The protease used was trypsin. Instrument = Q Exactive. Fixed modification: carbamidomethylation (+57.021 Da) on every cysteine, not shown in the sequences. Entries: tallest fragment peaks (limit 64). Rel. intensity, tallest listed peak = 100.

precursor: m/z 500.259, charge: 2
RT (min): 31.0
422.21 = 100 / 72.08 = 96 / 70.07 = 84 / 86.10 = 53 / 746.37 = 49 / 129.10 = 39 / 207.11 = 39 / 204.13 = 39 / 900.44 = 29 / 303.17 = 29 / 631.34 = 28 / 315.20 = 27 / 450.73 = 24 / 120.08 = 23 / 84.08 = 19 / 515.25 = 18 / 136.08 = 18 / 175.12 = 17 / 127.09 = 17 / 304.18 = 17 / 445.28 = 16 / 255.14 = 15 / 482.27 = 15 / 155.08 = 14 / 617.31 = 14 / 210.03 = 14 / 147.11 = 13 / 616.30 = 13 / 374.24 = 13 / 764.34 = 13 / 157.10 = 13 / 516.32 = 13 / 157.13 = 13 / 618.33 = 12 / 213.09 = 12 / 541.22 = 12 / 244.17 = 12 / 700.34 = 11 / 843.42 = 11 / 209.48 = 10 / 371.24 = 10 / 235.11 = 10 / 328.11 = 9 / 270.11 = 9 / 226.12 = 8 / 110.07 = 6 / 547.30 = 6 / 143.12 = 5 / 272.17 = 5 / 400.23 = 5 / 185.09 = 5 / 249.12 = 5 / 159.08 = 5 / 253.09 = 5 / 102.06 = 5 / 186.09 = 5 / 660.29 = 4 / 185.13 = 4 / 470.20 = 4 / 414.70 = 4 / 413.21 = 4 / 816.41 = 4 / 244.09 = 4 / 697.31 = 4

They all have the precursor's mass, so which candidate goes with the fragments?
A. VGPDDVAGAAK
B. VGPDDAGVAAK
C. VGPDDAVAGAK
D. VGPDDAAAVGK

D, peptide VGPDDAAAVGK.

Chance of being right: 99%
Annotated peaks:
mz,ion
70.07,imm. P
72.08,imm. V
84.08,imm. K-17
127.09,internal GP-28
129.10,a2
147.11,y1
155.08,internal GP
157.10,b2
185.09,internal PD-28
204.13,y2
213.09,internal PD
270.11,internal GPD
328.11,internal PDD
374.24,y4
413.21,y9-18^2
422.21,y9^2
445.28,y5
450.73,y10^2
516.32,y6
541.22,internal PDDAAA
631.34,y7
697.31,b8
746.37,y8
843.42,y9
900.44,y10